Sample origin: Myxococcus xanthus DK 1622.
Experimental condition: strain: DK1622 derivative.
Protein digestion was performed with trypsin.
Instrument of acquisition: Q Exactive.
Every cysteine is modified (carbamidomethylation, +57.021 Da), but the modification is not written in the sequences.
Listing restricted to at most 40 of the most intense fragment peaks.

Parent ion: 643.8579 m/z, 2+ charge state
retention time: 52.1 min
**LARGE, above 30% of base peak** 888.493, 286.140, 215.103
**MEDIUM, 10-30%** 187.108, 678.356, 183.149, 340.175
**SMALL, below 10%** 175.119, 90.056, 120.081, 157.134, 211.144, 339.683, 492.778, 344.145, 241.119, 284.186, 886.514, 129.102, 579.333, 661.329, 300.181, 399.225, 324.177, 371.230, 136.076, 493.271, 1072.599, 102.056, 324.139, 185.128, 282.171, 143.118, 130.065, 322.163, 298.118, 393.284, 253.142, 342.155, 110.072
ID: DVAIPIPTASFR
Probability correct: 0.90
Not ruled out: none close
PTMs: none | Monoisotopic mass: 1285.7030 Da | Precursor mass error: -1.4 ppm | Bonds covered: 5 of 11 | Neutral mass: 1285.701 Da | Order taken from the database: D1-V2, P5-I6, P7-F11
Peak labels: 888.493 = y8; 286.140 = b3; 215.103 = b2; 187.108 = a2; 678.356 = y6; 183.149 = internal IP-28; 175.119 = y1; 120.081 = imm(F); 157.134 = internal AI-28; 211.144 = internal IP; 339.683 = y6^2; 492.778 = y9-17^2; 661.329 = y6-17; 399.225 = b4; 371.230 = a4; 185.128 = internal AI